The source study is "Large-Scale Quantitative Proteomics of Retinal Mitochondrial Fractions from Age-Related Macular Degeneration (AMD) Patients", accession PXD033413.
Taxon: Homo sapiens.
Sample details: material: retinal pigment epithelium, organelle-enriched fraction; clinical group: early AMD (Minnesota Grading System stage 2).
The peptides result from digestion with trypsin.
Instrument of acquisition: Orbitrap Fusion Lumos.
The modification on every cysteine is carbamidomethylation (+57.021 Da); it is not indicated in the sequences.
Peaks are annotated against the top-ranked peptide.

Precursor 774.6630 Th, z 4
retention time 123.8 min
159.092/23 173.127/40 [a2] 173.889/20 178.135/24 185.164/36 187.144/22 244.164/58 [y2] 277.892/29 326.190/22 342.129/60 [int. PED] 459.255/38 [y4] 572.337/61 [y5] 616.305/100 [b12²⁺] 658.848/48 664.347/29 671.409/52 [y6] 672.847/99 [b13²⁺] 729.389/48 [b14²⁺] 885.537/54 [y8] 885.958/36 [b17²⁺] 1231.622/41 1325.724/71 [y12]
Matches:
1) SLEGVSHHAAIEILQNAPEDVTLVISQPK | 90%
Modified residues: none
Formula: C136H223N37O45
Theoretical neutral mass: 3094.6299 Da
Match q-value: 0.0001
Protein: Tyrosine-protein phosphatase non-receptor type 13 (PTPN13, Q12923)
Taxon: Homo sapiens
Termini: one end was not made by the enzyme
Stretches of unproven order: S1-E12, Q15-A17, P18-V21, T22-L23, S26-Q27, P28-K29